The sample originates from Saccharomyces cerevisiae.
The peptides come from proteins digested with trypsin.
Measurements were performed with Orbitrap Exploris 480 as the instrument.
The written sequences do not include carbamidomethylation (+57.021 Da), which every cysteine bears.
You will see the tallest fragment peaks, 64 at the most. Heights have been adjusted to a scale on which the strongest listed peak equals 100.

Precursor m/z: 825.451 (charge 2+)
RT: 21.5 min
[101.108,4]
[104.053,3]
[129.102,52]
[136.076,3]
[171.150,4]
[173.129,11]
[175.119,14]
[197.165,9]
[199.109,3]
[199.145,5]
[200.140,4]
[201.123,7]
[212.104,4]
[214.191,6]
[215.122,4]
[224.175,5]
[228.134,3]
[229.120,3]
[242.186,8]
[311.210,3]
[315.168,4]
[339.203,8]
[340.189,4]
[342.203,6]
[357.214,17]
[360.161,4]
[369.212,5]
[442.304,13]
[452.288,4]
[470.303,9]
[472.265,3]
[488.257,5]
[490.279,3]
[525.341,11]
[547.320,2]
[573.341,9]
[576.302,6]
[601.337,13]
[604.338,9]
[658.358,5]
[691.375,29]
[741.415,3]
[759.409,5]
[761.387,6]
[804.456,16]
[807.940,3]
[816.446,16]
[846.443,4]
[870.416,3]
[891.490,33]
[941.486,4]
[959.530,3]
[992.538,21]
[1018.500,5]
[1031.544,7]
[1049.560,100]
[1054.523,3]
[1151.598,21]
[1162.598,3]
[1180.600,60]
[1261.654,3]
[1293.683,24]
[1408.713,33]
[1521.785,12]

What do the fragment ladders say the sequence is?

Precursor: m/z 825.451; charge: 2+; neutral mass: 1648.887 Da.

The y series is read from the C-terminus and starts from water plus a proton (19.018):
y1 175.119: +156.101 = R
y? 547.320: +372.201 = an open gap
y? 604.338: +57.018 = G
y? 691.375: +87.037 = S
y? 804.456: +113.081 = L/I
y? 891.490: +87.034 = S
y? 992.538: +101.048 = T
y? 1049.560: +57.022 = G
y? 1180.600: +131.040 = M
y? 1293.683: +113.083 = L/I
y? 1408.713: +115.030 = D
y? 1521.785: +113.072 = L/I
Remaining mass between the last y ion and MH+: 128.11 = K

b series, read from the N-terminus, starting from a proton (1.007):
b2 242.186: +241.179 = perhaps K + L/I (order unknown)
b3 357.214: +115.028 = D
b4 470.303: +113.089 = L/I
b5 601.337: +131.034 = M
b6 658.358: +57.021 = G
b7 759.409: +101.051 = T
b8 846.443: +87.034 = S
b9 959.530: +113.087 = L/I
b? 1261.654: +302.124 = an open gap
Delta mass, final b ion to full peptide (MH+ minus water): 370.23 = an open gap

Given the precursor mass, the b ion at 1261.654 and the y ion at 547.320 break bonds that are 158.07 apart: perhaps A + S, or G + T (order unknown)
Given the precursor mass, the b ion at 1261.654 and the y ion at 175.119 break bonds that are 214.13 apart: perhaps L/I + T (order unknown)

These singly charged ions give only part of the sequence: KLDLMGTSLSG<gap 158.07><gap 214.13>R. Mass does not tell L from I, so L stands for either.

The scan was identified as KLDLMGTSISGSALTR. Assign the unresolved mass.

158.07 = SA (calculated 158.069)
214.13 = LT (calculated 214.132)
Its calculated mass is 1648.882 Da, and the precursor gives 1648.887.

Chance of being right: 99%
Fragment annotation: 1049.560 is y11 | 1180.600 is y12 | 891.490 is y9 | 1408.713 is y14 | 691.375 is y7 | 1293.683 is y13 | 992.538 is y10 | 357.214 is b3 | 816.446 is parent-H2O++ | 804.456 is y8 | 175.119 is y1 | 601.337 is b5 | 442.304 is a4 | 1521.785 is y15 | 173.129 is internal SI-CO | 470.303 is b4 | 604.338 is y6 | 573.341 is a5 | 242.186 is b2 | 339.203 is b3-H2O | 1031.544 is y11-H2O | 201.123 is internal SI | 342.203 is internal LDL | 214.191 is a2 | 658.358 is b6 | 224.175 is b2-H2O | 759.409 is b7 | 488.257 is y10-NH3++ | 101.108 is a1 | 846.443 is b8 | 340.189 is b3-NH3 | 452.288 is b4-H2O | 360.161 is internal DLM | 229.120 is internal LD | 959.530 is b9 | 1162.598 is y12-H2O | 1261.654 is b13 | 104.053 is imm. M | 547.320 is y5